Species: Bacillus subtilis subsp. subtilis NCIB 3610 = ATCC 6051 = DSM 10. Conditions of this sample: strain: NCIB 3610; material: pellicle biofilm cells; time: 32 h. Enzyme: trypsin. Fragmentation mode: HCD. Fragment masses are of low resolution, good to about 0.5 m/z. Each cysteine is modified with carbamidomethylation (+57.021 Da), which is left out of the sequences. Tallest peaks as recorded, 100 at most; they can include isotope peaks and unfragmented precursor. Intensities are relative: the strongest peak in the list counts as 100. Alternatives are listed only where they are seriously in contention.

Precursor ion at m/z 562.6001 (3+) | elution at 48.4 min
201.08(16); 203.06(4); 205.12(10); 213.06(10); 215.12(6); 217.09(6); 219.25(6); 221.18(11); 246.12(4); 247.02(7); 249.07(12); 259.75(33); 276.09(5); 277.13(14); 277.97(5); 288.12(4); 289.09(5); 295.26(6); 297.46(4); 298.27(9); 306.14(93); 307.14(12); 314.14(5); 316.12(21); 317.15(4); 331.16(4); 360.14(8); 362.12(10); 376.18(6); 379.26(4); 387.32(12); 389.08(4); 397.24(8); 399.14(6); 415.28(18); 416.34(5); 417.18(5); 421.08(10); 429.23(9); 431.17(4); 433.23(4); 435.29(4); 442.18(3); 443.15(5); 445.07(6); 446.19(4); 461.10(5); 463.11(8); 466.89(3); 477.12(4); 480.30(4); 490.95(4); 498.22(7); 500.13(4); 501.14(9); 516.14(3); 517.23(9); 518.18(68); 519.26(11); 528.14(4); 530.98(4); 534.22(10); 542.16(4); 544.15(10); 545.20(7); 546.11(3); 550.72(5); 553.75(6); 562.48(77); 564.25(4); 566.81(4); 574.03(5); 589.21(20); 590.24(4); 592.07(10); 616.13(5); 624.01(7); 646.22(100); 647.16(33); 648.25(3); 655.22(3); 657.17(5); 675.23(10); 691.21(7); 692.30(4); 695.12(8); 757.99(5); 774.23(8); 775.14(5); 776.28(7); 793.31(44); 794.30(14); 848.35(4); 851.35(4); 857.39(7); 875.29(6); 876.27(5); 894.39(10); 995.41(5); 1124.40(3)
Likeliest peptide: VTDVFETTFGAPDMR (confidence 99%)
Chemical formula: C74H112N18O25S
Theoretical neutral mass: 1684.7767 Da
Error: +1.1 ppm
Bonds covered: 12 of 14
Taxon: Bacillus subtilis
Neutral mass: 1684.778 Da
Peak annotations: 306.14 [y2], 421.08 [y3], 518.18 [y4], 259.75 [y4^2+], 589.21 [y5], 646.22 [y6], 793.31 [y7], 894.39 [y8], 995.41 [y9], 498.22 [y9^2+], 1124.40 [y10], 201.08 [b2], 316.12 [b3], 415.28 [b4], 691.21 [b6], 289.09 [y2-NH3], 501.14 [y4-NH3], 544.15 [b5-H2O], 534.22 [a5], 416.34 [b4 isotope], 519.26 [y4 isotope], 590.24 [y5 isotope], 647.16 [y6 isotope], 692.30 [b6 isotope], 794.30 [y7 isotope]